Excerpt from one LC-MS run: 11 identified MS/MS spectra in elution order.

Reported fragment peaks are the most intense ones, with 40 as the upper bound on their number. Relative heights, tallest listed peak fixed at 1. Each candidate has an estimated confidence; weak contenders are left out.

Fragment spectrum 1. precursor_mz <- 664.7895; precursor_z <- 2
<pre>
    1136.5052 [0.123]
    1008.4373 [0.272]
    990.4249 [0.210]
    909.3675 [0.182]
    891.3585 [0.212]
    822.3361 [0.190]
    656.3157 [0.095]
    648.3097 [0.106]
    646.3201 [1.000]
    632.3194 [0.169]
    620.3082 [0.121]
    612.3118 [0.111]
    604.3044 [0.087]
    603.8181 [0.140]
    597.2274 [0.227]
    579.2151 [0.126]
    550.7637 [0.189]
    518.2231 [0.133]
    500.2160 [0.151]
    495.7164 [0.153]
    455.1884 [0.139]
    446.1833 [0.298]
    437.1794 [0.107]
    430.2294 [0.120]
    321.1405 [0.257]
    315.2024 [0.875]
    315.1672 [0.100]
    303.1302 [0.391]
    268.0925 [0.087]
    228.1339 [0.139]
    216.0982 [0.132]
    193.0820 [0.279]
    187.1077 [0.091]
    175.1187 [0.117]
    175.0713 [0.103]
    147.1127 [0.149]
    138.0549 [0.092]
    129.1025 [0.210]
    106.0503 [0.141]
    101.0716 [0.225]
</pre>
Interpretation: EQHDSPQSVQSS
P(correct): 99%
Elemental formula: C52H81N17O24; Intensity explained: 51%; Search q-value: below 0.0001
Marked peaks:
imm. Q: 101.0716
y1+: 106.0503
y2-H2O+: 175.0713
internal SV: 187.1077
y2+: 193.0820
internal QS: 216.0982
internal VQ: 228.1339
y3-H2O+: 303.1302
internal QSV: 315.1672
y3+: 321.1405
internal HDSP: 437.1794
b8-H2O++: 446.1833
b8++: 455.1884
b9-H2O++: 495.7164
b5-H2O+: 579.2151
b5+: 597.2274
b7+: 822.3361
b8-H2O+: 891.3585
b8+: 909.3675
b9-H2O+: 990.4249
b9+: 1008.4373
b10+: 1136.5052

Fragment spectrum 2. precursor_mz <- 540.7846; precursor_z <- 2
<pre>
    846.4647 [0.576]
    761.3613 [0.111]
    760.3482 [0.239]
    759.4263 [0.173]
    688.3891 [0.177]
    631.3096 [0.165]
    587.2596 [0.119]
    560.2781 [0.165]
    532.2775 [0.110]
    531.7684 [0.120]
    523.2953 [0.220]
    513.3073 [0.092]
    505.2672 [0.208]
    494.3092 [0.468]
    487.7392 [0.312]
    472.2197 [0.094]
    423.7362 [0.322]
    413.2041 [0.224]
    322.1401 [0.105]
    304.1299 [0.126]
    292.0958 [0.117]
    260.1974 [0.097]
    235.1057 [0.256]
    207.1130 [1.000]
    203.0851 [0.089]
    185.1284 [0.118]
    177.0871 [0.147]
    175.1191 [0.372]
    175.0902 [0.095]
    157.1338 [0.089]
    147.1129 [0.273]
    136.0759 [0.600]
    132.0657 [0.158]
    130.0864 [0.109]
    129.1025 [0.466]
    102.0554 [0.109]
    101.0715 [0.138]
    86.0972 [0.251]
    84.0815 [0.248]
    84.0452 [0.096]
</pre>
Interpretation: AYSAGHPHLK
P(correct): 99%
Elemental formula: C49H73N15O13; Intensity explained: 62%; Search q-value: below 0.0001
Marked peaks:
imm. K-NH3: 84.0815
imm. L/I: 86.0972
y1-H2O+: 129.1025
y1-NH3+: 130.0864
imm. Y: 136.0759
y1+: 147.1129
a2+: 207.1130
b2+: 235.1057
y2+: 260.1974
b3-H2O+: 304.1299
b3+: 322.1401
y8++: 423.7362
y4+: 494.3092
y9++: 505.2672
b6+: 587.2596
y6+: 688.3891
y7+: 759.4263
y8+: 846.4647

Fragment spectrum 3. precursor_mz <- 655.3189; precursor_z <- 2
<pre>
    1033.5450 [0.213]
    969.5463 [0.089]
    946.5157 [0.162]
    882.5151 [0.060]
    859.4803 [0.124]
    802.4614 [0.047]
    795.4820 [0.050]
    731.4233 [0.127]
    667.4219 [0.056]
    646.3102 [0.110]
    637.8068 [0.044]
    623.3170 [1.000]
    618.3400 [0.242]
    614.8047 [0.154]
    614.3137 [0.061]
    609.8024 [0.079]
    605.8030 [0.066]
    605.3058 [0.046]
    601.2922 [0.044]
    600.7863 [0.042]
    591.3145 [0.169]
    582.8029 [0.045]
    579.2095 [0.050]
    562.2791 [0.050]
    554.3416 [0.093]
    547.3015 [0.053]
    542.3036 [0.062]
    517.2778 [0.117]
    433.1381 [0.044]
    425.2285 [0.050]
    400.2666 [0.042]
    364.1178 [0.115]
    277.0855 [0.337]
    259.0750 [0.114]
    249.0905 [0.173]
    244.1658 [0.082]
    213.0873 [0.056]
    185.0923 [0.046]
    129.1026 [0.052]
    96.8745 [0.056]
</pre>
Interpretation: M(+15.99)ESSGAIAM(+15.99)RPK
P(correct): 99%
Elemental formula: C52H92N16O19S2; Intensity explained: 78%; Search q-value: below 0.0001
Marked peaks:
y1-H2O+: 129.1026
b2-CH4SO+: 213.0873
y2+: 244.1658
a2+: 249.0905
b2-H2O+: 259.0750
b2+: 277.0855
b3+: 364.1178
y3+: 400.2666
b4-H2O+: 433.1381
y10++: 517.2778
y4+: 547.3015
y5-CH4SO+: 554.3416
b6+: 579.2095
y5+: 618.3400
precursor-CH4SO++: 623.3170
precursor-H2O++: 646.3102
y6-CH4SO+: 667.4219
y6+: 731.4233
y8-CH4SO+: 795.4820
y7+: 802.4614
y8+: 859.4803
y9-CH4SO+: 882.5151
y9+: 946.5157
y10-CH4SO+: 969.5463
y10+: 1033.5450

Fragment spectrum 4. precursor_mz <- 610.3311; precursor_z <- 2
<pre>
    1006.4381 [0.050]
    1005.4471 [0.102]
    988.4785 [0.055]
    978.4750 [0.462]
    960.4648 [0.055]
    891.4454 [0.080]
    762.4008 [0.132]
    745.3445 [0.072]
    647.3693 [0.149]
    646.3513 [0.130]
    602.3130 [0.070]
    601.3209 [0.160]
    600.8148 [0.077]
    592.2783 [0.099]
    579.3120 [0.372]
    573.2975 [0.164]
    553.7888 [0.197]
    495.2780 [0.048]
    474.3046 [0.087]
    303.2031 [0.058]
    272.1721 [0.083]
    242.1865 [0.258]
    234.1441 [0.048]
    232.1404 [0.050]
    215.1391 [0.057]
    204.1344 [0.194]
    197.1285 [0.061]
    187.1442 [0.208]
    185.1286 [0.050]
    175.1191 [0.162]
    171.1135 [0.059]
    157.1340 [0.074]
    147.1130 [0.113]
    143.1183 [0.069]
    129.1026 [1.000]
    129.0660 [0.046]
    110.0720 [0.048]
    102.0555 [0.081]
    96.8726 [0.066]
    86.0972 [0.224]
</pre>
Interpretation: KISETVETQGK
P(correct): 98%
Elemental formula: C51H90N14O20; Intensity explained: 50%; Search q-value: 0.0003
Marked peaks:
imm. L/I: 86.0972
imm. E: 102.0555
y1-H2O+: 129.1026
y1+: 147.1130
y2+: 204.1344
b2+: 242.1865
precursor-H2O++: 601.3209
y7+: 762.4008
y8+: 891.4454
y9-H2O+: 960.4648
y9+: 978.4750

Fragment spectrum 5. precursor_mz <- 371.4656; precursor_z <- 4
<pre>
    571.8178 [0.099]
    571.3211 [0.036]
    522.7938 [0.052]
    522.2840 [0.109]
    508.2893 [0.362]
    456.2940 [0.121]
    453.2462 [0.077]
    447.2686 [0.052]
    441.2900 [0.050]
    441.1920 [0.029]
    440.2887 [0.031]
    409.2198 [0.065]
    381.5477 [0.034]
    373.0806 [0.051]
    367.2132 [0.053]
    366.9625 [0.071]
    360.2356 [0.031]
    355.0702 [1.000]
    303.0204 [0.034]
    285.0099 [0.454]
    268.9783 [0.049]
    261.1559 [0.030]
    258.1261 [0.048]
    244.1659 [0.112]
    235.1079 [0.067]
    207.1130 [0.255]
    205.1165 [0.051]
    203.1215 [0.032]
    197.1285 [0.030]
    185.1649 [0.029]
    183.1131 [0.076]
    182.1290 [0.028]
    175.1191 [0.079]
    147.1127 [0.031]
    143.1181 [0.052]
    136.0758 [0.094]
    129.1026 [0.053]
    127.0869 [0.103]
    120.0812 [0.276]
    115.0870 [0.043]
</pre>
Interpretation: QVLVDRPDLSGRK
P(correct): 90%
Elemental formula: C63H111N21O20; Intensity explained: 15%; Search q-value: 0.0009
Marked peaks:
y1-H2O+: 129.1026
y1+: 147.1127
y3+: 360.2356
precursor-H2O++++: 366.9625
precursor-NH3++++: 367.2132
y10+++: 381.5477
b4+: 440.2887
y4+: 447.2686
b8-H2O++: 453.2462
y9++: 522.2840
y10++: 571.8178

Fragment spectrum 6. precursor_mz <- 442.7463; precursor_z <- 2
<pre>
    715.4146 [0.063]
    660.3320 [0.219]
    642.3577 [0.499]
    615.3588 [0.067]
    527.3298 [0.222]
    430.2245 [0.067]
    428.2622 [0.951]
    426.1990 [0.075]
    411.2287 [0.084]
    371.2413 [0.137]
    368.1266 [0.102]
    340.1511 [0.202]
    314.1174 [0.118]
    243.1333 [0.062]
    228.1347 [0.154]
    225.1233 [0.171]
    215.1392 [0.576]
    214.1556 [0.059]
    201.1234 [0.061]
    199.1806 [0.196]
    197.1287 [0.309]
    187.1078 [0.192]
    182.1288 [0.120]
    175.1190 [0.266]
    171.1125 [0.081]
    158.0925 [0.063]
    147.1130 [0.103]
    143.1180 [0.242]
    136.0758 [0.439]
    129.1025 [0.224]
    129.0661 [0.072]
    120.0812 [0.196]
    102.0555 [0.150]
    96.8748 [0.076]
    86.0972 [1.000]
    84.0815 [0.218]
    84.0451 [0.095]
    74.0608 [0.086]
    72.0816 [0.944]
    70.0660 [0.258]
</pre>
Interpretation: EIDVGPVR
P(correct): 99%
Elemental formula: C38H65N11O13; Intensity explained: 64%; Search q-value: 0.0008
Marked peaks:
imm. P: 70.0660
imm. V: 72.0816
imm. E-H2O: 84.0451
imm. L/I: 86.0972
a1+: 102.0555
y1-NH3+: 158.0925
y1+: 175.1190
internal PV: 197.1287
a2+: 215.1392
b2-H2O+: 225.1233
b2+: 243.1333
b3-H2O+: 340.1511
y3+: 371.2413
y4+: 428.2622
y5+: 527.3298
y6+: 642.3577

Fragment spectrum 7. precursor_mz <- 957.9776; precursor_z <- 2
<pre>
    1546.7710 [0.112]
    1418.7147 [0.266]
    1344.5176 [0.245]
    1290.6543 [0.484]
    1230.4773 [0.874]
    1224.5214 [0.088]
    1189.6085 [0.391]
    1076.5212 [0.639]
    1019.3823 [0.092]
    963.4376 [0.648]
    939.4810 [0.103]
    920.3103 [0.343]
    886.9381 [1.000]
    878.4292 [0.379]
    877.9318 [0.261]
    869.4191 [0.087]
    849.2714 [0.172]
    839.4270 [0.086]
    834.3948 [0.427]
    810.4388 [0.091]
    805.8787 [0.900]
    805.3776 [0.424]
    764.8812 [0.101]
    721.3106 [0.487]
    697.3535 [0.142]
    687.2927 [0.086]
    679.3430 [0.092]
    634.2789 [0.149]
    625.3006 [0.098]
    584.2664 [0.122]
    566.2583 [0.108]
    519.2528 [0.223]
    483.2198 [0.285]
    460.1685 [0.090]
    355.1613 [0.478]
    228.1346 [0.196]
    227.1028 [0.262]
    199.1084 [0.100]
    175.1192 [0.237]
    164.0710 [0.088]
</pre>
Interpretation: AAPEQQTLLELSDTNER
P(correct): 99%
Elemental formula: C79H131N23O32; Intensity explained: 65%; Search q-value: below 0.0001
Marked peaks:
y1+: 175.1192
internal PE-CO: 199.1084
internal PE: 227.1028
internal PEQ: 355.1613
internal DTNE: 460.1685
internal PEQQ: 483.2198
y4+: 519.2528
internal PEQQT: 584.2664
b6+: 625.3006
y5+: 634.2789
internal PEQQTL: 697.3535
y6+: 721.3106
y13-H2O++: 764.8812
y7+: 834.3948
b8+: 839.4270
y15-H2O++: 877.9318
y15-NH3++: 878.4292
y15++: 886.9381
y8+: 963.4376
y9+: 1076.5212
y10+: 1189.6085
y11+: 1290.6543
y12+: 1418.7147
y13+: 1546.7710

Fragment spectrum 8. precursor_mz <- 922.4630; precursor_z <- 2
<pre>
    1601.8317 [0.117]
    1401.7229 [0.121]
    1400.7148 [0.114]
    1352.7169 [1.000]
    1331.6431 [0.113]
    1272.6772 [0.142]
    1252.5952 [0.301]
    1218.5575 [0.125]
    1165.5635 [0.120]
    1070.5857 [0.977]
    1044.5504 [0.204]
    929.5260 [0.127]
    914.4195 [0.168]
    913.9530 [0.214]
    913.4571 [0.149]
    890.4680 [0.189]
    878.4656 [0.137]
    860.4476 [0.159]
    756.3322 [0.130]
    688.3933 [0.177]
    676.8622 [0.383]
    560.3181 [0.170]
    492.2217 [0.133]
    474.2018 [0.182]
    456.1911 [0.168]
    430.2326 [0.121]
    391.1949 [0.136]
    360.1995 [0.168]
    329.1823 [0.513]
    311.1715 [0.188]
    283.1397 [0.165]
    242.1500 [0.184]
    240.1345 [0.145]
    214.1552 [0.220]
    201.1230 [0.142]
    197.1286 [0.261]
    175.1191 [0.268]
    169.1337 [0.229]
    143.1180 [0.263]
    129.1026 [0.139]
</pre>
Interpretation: GTVSM(+15.99)PGQPLGDALLSER
P(correct): 90%
Elemental formula: C77H130N22O28S; Intensity explained: 49%; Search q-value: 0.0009
Marked peaks:
y1+: 175.1191
internal TV: 201.1230
b3-H2O+: 240.1345
internal PGQ: 283.1397
y3+: 391.1949
b5-H2O+: 474.2018
y13++: 676.8622
y6+: 688.3933
b8-H2O+: 756.3322
y8+: 860.4476
precursor-CH4SO++: 890.4680
precursor-H2O++: 913.4571
precursor-NH3++: 913.9530
y10+: 1070.5857
y13+: 1352.7169

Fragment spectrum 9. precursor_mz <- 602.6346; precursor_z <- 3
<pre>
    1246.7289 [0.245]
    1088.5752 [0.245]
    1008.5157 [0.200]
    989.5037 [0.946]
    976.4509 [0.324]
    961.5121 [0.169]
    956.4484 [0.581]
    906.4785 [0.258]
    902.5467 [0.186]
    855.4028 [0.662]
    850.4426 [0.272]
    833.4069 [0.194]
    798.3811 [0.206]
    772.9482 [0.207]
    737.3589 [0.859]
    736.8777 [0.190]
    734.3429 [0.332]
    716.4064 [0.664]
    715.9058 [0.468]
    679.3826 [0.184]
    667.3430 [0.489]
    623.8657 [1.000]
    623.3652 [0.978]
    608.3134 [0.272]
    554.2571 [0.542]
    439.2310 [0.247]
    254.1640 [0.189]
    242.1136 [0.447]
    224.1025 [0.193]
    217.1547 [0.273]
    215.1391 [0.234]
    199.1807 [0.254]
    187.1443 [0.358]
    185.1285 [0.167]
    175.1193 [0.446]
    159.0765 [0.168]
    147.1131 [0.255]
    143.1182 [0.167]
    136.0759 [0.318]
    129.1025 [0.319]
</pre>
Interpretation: RPEPQELTGMLDTYR
P(correct): 99%
Elemental formula: C77H124N22O26S; Intensity explained: 36%; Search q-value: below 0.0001
Marked peaks:
imm. Y: 136.0759
y1+: 175.1193
b2+: 254.1640
y3+: 439.2310
y4+: 554.2571
b5+: 608.3134
y5+: 667.3430
b6+: 737.3589
y6+: 798.3811
b7+: 850.4426
y7+: 855.4028
y8+: 956.4484
b9+: 1008.5157

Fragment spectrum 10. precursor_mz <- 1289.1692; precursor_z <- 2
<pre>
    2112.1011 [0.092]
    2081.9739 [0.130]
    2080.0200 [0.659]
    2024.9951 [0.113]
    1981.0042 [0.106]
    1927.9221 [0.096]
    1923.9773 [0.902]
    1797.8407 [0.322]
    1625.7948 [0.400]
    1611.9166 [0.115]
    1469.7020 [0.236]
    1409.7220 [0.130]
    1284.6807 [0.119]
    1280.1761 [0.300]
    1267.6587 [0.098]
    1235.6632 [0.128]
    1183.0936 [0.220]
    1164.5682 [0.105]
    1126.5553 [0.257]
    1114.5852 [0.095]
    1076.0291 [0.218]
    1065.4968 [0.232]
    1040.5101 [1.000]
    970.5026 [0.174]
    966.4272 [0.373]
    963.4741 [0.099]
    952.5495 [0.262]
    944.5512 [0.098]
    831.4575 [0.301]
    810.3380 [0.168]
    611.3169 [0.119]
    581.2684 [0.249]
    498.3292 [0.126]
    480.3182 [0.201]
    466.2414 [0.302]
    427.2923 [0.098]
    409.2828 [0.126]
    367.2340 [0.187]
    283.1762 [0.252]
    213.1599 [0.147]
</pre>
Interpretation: VILTAPGKGDGVGTFVVGVNDDQYR
P(correct): 99%
Elemental formula: C114H181N31O37; Intensity explained: 70%; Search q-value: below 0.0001
Marked peaks:
b2+: 213.1599
internal PGK: 283.1762
b4-H2O+: 409.2828
b4+: 427.2923
y3+: 466.2414
b5-H2O+: 480.3182
b5+: 498.3292
y4+: 581.2684
y6+: 810.3380
b10+: 952.5495
y18++: 963.4741
y8+: 966.4272
y20++: 1040.5101
y9+: 1065.4968
y21++: 1076.0291
y22++: 1126.5553
y10+: 1164.5682
y23++: 1183.0936
precursor-H2O++: 1280.1761
y13+: 1469.7020
b17+: 1611.9166
y15+: 1625.7948
y17+: 1797.8407
y20+: 2080.0200
b22+: 2112.1011

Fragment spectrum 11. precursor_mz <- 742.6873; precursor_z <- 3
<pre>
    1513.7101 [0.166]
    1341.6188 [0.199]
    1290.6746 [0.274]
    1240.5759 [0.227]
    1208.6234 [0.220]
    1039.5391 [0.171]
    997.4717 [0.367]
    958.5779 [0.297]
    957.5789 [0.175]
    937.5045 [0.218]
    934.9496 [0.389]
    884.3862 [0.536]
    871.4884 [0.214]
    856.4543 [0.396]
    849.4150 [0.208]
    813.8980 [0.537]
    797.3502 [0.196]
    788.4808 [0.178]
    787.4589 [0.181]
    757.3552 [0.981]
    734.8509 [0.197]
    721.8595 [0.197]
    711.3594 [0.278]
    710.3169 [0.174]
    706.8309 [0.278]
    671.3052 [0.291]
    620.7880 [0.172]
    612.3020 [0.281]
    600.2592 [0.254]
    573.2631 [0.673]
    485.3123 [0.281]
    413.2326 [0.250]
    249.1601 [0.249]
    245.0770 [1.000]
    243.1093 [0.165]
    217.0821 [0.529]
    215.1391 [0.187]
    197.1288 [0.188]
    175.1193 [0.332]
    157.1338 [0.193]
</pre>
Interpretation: DELGNAITATGWLSSHPEGDR
P(correct): 99%
Elemental formula: C94H144N28O35; Intensity explained: 63%; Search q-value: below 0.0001
Marked peaks:
y1+: 175.1193
internal IT-H2O: 197.1288
internal IT: 215.1391
a2+: 217.0821
internal GNA: 243.1093
b2+: 245.0770
y5+: 573.2631
b6+: 600.2592
y11++: 620.7880
y13++: 706.8309
y6+: 710.3169
y14++: 757.3552
y7+: 797.3502
y15++: 813.8980
y16++: 849.4150
y8+: 884.3862
y18++: 934.9496
y9+: 997.4717
y11+: 1240.5759
y12+: 1341.6188
y14+: 1513.7101

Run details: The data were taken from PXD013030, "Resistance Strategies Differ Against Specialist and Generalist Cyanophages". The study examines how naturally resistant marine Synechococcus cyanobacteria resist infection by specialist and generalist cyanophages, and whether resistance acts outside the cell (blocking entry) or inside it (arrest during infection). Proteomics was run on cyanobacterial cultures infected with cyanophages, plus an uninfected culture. Conditions of this sample: organism: Synechococcus; treatment: cyanophage infection. Digestion: trypsin. Acquired on Q Exactive with HCD.